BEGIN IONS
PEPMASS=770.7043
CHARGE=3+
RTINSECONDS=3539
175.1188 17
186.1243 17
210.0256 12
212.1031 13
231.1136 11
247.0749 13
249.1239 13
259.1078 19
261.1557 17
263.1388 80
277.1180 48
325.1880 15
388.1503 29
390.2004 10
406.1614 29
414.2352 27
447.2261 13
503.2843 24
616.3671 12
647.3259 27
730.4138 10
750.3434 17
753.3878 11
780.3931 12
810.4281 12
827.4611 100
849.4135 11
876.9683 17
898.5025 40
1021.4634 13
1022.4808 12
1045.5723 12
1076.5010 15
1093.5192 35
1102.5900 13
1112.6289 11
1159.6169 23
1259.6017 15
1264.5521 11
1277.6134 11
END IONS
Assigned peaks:
| m/z | ion |
|---|---|
| 827.4611 | y7 |
| 898.5025 | y8 |
| 414.2352 | y7++ |
| 503.2843 | y4 |
| 1159.6169 | y11 |
| 186.1243 | int GK |
| 750.3434 | b7 |
| 261.1557 | y2 |
| 325.1880 | int PNI |
| 1021.4634 | b10 |
| 212.1031 | int PN |
| 1102.5900 | y10 |
| 780.3931 | y15++ |
| 616.3671 | y5 |
| 1045.5723 | y9 |
| 849.4135 | b8 |
| 1264.5521 | b13 |
| 390.2004 | y3 |
| 730.4138 | y6 |
Best hit: YGKDATNVGDEGGFAPNILENK via the M+1 peak
Posterior probability: 0.90
Mods: none | Chemical formula: C100H153N27O36 | Calculated monoisotopic mass: 2308.0972 Da | Matched intensity: 47% | Neutral mass: 2309.091 Da (M+1 peak) | Order not shown by the fragments: Y1-N7, G9-D10, N21-K22

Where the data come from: Sample from Homo sapiens. Conditions of this sample: material: lung tissue; clinical group: lung adenocarcinoma tumor; method: nanoLC-MS/MS, Q Exactive Plus, data-dependent, label-free. The protease used was trypsin. Fragmented by HCD.